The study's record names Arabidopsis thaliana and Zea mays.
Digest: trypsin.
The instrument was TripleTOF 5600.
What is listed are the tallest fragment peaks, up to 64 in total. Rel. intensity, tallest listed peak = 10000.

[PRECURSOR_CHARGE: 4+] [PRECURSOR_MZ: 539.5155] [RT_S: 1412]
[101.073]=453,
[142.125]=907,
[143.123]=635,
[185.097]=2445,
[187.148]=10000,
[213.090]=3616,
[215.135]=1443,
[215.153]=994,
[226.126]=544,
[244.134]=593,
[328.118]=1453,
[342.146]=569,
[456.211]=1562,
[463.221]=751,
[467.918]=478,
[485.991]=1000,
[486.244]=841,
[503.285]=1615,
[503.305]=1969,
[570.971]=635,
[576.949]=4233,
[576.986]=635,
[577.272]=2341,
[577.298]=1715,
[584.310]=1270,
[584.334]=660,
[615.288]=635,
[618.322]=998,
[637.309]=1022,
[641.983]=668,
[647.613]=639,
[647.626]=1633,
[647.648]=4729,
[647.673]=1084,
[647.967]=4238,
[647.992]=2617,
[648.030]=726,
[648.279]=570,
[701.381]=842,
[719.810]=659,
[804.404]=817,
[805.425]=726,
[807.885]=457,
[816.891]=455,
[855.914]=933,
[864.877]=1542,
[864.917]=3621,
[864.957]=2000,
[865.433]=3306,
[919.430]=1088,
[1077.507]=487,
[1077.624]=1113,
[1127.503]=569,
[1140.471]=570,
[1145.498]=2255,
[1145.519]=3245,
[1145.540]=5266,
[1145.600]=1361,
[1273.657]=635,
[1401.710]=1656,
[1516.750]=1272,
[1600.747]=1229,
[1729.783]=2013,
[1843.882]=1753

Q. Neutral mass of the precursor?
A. Neutral mass = 4 × (m/z − 1.00728) = 2154.033 Da.

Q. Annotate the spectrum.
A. 503.285 -> y4+; 618.322 -> y5+ +D; 804.404 -> y6+ +W; 919.430 -> y7+ +D; 1145.519 -> y9+ +PE; 1273.657 -> y10+ +K; 637.309 -> y10++; 1401.710 -> y11+ +K; 701.381 -> y11++; 467.918 -> y11+++; 1516.750 -> y12+ +D; 864.917 -> y14++ +PD; 576.949 -> y14+++; 1843.882 -> y15+ +D; 615.288 -> y15+++; 647.648 -> y16+++ +P; 215.135 -> b2+ +TI; 1127.503 -> y9-H2O+; 807.885 -> y13-NH3++; 855.914 -> y14-H2O++; 187.148 -> a2+; 213.090 -> int PD; 244.134 -> int DK; 328.118 -> int DPD; 456.211 -> int PDDK; 584.310 -> int PDDKK; 647.992 -> y16+++ M+1; 865.433 -> y14++ M+1

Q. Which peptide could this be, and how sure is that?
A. TIPDPDDKKPEDWDERAK
Match probability: 0.99

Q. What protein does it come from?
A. Calnexin (LOC100283947, B6TNF1, Zea mays), residues 217 to 234 (not unique: other genes encoding it, 6).

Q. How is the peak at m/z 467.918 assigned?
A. The peak at m/z 467.918 comes from y11+++, that is, the last 11 residues (KKPEDWDERAK), charge 3+.

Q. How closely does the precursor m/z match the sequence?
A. The calculated m/z is 539.5130, so the error is +4.6 ppm.